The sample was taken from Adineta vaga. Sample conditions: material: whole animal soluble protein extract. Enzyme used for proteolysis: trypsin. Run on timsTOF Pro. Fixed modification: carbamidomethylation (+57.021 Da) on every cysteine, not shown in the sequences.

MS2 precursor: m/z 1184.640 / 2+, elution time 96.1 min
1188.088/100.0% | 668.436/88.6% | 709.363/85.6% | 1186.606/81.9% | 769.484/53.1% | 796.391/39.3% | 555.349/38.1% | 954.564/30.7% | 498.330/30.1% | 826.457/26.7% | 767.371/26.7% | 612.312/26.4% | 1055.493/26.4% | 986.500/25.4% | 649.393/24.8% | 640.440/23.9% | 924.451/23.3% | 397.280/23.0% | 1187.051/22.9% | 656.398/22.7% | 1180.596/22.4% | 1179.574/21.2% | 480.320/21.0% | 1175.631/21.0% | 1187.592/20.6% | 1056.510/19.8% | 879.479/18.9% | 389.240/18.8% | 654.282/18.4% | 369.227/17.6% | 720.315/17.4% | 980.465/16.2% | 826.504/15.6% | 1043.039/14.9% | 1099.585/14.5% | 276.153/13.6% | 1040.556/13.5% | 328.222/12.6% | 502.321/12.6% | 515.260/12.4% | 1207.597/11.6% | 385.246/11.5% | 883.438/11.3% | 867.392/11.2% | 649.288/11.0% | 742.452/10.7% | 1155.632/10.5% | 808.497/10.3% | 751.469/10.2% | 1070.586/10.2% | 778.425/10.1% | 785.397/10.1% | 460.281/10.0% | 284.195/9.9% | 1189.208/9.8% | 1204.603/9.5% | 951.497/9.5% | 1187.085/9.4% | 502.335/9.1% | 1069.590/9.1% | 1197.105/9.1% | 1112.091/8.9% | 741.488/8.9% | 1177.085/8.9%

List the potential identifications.
VALITGITGQDGSYLTEFLLEK
Reliability: confident, 99%

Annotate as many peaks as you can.
668.436,b7
769.484,b8
555.349,b6
954.564,b10
498.330,b5
986.500,y18^2
649.393,y5
640.440,a7
397.280,b4
480.320,b5-H2O
1175.631,parent-H2O^2
879.479,y7
389.240,y3
826.504,b9
1043.039,y19^2
1099.585,y20^2
276.153,y2
328.222,internal-LIT
502.321,y4
385.246,internal-LITG
1155.632,y9
808.497,b9-H2O
751.469,b8-H2O
1070.586,b11 iso1
778.425,y6
284.195,b3
1069.590,b11
741.488,a8

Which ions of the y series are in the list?
y2, y3, y4, y5, y6, y7, y9, y18, y19 and y20.

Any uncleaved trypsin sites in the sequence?
No missed sites.

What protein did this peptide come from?
GDP-mannose 4,6-dehydratase (EDS130_LOCUS10128, A0A814A2R2, Adineta ricciae), residues 18 to 39 (shared; other genes: 1).

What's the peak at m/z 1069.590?
The peak at m/z 1069.590 comes from b11, that is, the first 11 residues (VALITGITGQD), charge 1+.